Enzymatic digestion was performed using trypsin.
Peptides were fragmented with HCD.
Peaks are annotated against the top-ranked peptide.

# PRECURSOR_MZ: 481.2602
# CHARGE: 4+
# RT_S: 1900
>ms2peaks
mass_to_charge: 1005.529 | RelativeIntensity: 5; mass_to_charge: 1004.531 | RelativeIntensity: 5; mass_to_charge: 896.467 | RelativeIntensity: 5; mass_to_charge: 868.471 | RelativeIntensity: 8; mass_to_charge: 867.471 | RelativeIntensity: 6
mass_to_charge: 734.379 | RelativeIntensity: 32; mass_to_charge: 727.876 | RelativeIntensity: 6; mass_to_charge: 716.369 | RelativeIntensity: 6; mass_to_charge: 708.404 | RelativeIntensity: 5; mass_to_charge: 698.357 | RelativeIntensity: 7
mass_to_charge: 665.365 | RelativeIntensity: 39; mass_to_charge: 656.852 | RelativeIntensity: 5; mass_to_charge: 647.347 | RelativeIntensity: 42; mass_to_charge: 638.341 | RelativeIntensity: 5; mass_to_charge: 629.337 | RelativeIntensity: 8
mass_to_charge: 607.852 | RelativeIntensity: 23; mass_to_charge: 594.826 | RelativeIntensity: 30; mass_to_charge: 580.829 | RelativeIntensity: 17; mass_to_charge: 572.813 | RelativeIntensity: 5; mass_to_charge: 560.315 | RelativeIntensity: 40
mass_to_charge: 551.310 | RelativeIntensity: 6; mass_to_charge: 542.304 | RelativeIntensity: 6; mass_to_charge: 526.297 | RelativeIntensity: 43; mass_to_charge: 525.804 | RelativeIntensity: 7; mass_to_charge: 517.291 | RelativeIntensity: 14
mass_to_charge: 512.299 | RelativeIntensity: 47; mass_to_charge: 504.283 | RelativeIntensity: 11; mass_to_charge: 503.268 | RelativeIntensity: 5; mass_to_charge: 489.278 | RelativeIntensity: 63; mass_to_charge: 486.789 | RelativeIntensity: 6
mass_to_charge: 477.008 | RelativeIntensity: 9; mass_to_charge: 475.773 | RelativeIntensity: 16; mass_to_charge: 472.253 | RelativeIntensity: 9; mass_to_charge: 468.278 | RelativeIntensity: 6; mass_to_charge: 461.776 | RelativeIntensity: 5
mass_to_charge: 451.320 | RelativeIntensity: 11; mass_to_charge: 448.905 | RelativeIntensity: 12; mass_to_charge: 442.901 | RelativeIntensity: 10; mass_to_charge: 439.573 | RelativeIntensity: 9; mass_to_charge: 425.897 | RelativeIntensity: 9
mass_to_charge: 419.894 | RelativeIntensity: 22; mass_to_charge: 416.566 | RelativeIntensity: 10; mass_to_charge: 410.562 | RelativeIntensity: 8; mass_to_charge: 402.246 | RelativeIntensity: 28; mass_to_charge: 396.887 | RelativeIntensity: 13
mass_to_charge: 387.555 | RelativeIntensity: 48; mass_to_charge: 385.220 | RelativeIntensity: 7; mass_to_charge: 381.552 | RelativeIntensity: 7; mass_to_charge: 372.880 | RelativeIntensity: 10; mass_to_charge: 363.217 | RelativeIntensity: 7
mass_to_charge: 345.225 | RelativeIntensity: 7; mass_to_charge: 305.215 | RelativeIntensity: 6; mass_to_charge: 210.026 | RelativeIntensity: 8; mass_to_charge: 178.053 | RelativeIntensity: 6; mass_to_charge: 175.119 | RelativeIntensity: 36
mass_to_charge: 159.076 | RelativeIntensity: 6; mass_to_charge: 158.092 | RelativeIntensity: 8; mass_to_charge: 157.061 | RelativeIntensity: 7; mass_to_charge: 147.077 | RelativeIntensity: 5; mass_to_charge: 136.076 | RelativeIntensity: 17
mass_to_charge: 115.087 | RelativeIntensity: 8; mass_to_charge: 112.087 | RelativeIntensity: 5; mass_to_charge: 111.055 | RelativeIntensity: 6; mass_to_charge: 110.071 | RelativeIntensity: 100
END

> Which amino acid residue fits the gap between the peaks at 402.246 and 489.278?
A difference of 87.032 is observed; it matches serine (S), residue mass 87.032.

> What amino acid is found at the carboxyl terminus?
Arginine, written R.

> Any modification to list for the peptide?
Yes, this peptide has a TMTpro tag on the N-terminus.

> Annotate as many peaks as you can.
| m/z | ion |
|---|---|
| 175.119 | y1 |
| 345.225 | y3 |
| 402.246 | y4 |
| 489.278 | y5 |
| 560.315 | y6 |
| 647.347 | y7 |
| 734.379 | y8 |
| 727.876 | y14++ |
| 468.278 | b1 |
| 363.217 | b3++ |
| 475.773 | b5++ |
| 526.297 | b6++ |
| 594.826 | b7++ |
| 396.887 | b7+++ |
| 638.341 | b8++ |
| 425.897 | b8+++ |
| 158.092 | y1-NH3 |
| 385.220 | y4-NH3 |
| 472.253 | y5-NH3 |
| 542.304 | y6-H2O |
| 629.337 | y7-H2O |
| 716.369 | y8-H2O |
| 551.310 | b2-H2O |
| 708.404 | b3-NH3 |
| 517.291 | b6-H2O++ |
| 477.008 | parent-NH3++++ |
| 159.076 | int(SA) |
| 110.071 | immonium H |
| 112.087 | immonium R-NH3 |
| 136.076 | immonium Y |
| 305.215 | whole tag |

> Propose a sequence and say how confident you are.
[+304.2071]-YTRPQTHSSASGGIR
Match confidence: confident, 99%

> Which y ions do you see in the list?
y1, y3, y4, y5, y6, y7, y8 and y14.

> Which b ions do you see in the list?
b1, b3, b5, b6, b7 and b8.

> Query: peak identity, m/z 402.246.
The signal at m/z 402.246 corresponds to y4, namely the last 4 residues (GGIR), charge 1+.

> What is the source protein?
Calmodulin-regulated spectrin-associated protein 2 (Camsap2, Q8C1B1, Mus musculus), residues 373 to 387.